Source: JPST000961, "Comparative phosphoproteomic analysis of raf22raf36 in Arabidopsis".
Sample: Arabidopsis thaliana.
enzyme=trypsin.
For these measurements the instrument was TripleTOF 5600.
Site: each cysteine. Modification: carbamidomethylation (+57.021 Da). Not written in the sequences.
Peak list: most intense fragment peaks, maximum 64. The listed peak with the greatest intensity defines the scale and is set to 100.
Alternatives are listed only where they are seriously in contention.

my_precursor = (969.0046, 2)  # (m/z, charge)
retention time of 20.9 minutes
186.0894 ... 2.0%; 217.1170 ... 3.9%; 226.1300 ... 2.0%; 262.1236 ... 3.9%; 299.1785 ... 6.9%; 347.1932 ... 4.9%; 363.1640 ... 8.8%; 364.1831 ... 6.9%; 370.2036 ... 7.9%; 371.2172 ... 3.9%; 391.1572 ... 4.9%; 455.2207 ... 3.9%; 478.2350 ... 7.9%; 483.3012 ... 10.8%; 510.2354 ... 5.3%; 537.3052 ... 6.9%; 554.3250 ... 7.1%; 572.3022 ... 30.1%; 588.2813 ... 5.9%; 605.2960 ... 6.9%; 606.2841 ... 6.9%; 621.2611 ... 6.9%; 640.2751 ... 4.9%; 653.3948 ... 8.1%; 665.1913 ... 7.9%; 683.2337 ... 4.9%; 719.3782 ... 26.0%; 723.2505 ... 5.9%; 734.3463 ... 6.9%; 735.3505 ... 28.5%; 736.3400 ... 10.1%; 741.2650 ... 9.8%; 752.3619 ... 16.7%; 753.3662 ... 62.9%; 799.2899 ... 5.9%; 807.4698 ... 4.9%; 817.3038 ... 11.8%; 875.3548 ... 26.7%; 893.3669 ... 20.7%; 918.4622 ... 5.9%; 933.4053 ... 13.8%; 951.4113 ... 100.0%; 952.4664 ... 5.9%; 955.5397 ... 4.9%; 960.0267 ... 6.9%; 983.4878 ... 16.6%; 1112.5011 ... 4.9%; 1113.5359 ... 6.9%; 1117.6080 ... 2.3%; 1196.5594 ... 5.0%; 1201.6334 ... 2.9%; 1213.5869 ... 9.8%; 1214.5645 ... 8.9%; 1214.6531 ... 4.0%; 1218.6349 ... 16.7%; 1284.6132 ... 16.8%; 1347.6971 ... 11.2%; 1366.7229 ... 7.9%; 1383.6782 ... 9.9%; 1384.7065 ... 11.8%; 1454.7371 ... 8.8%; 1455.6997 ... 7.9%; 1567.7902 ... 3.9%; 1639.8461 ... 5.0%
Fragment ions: 347.1932: y3+ +AEK; 572.3022: y5+ +PQ; 719.3782: y6+ +F; 983.4878: y8+ +YT; 1213.5869: y10+ +TE; 1284.6132: y11+ +A; 1383.6782: y12+ +V; 1454.7371: y13+ +A; 1567.7902: y14+ +I; 186.0894: b2+ +NA; 370.2036: b4+ +LA; 483.3012: b5+ +I; 554.3250: b6+ +A; 653.3948: b7+ +V; 1117.6080: b11+; 1218.6349: b12+ +T; 1196.5594: y10-NH3+; 537.3052: b6-NH3+; 807.4698: b9-H2O+; 1201.6334: b12-NH3+; 1347.6971: b13-H2O+
Sequences that fit:
- NALAIAVATEYTFPQAEK (very high)
Calculated mass: 1935.9942 Da
Mass error: +0.2 ppm
Intensity explained: 30%
Bonds covered: 11 of 17
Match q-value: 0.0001
Observed mass: 1935.995 Da
Stretches of unproven order: N1-A2, L3-A4, T9-E10, P14-Q15, A16-K18